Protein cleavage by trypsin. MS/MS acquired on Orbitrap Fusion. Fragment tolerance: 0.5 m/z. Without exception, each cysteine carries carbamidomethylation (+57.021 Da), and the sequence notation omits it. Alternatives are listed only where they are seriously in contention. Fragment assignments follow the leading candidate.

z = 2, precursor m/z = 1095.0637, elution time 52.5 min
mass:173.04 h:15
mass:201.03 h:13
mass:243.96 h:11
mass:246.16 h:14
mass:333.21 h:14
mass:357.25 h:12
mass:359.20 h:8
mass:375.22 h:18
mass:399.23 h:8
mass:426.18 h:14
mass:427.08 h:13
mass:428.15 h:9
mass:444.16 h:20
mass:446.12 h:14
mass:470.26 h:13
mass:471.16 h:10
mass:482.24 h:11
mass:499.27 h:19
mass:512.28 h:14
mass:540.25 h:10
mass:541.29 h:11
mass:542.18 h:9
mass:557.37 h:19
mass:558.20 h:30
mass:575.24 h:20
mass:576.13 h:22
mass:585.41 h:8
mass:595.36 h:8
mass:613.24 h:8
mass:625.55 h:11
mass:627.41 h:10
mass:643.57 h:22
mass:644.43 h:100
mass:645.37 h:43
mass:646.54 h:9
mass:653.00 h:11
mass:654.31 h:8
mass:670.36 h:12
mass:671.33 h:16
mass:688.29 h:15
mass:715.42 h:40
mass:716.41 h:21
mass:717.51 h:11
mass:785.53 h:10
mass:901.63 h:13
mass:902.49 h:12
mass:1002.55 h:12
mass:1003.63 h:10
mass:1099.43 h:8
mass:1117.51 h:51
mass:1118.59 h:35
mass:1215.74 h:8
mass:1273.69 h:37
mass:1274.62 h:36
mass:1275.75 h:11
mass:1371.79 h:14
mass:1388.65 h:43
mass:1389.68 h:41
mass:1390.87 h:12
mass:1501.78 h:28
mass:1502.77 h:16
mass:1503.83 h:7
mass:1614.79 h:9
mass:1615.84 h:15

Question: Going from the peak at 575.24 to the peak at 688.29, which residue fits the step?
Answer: That is a gap of 113.05, so it matches leucine or isoleucine (L/I) (residue mass 113.08).

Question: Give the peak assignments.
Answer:
y2	246.16
y3	333.21
y4	446.12
y6	644.43
y7	715.42
y8	901.63
y9	1002.55
y10	1117.51
y12	1273.69
y13	1388.65
y14	1501.78
y15	1614.79
b2	201.03
b4	444.16
b5	575.24
b6	688.29
y6-NH3	627.41
b4-H2O	426.18
b5-NH3	558.20
b6-H2O	670.36
b6-NH3	671.33
a2	173.04
y6 13C	645.37
y7 13C	716.41
y10 13C	1118.59
y12 13C	1274.62
y13 13C	1389.68
y14 13C	1502.77

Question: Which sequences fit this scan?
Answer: SIENMLIDGVDTWAPTLSVK [99%]

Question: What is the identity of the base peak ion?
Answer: What appears at m/z 644.43 is y6, namely the last 6 residues (PTLSVK), charge 1+.